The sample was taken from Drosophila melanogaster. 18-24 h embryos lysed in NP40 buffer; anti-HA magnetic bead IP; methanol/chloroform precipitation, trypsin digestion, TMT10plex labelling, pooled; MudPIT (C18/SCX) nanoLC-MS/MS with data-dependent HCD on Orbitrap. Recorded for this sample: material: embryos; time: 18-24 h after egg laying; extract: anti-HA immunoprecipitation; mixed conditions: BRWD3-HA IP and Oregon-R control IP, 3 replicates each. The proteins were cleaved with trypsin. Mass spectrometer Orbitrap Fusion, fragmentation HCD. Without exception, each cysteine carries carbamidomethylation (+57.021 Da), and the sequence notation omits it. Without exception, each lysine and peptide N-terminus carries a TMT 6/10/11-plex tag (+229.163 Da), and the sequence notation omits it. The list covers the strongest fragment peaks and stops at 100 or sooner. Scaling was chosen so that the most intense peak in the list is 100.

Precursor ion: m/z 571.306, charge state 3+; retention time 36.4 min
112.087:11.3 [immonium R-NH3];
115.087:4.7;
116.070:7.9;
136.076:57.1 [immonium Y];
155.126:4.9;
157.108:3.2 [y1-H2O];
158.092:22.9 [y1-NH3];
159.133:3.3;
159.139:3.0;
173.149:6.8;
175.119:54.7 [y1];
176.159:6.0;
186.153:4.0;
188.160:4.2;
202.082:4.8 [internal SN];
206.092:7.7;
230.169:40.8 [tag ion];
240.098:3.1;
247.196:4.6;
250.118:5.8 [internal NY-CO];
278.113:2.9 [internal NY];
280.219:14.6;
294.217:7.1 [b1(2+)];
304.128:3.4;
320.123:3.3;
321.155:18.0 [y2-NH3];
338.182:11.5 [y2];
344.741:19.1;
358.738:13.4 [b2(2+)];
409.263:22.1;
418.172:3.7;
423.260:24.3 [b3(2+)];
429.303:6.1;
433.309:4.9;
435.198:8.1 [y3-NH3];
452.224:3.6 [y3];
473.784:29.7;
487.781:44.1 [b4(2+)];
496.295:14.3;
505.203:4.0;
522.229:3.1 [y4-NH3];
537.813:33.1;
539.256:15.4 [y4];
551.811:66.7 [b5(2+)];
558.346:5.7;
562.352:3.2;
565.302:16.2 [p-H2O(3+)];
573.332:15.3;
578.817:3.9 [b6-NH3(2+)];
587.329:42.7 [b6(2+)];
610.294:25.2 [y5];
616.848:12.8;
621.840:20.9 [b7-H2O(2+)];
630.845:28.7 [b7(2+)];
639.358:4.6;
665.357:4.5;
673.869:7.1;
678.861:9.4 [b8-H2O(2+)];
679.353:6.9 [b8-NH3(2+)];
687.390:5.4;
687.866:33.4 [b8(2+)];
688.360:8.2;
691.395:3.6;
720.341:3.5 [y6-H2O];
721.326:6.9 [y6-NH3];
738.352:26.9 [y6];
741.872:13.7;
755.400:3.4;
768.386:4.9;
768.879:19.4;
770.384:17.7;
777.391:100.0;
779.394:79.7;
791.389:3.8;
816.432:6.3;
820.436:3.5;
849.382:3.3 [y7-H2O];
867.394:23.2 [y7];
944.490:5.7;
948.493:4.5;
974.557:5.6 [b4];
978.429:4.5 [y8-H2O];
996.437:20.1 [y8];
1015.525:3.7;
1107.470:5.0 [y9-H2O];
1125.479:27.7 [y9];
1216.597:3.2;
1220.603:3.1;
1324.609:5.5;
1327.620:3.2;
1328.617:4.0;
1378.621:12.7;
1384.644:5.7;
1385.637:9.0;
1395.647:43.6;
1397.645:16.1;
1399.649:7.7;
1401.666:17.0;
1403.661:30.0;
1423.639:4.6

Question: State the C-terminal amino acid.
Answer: R = arginine.

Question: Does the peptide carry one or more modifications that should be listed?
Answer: No modifications to list.

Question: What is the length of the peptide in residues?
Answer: 10 residues.

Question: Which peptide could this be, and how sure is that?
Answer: KEEEQASNYR
Certainty: 0.99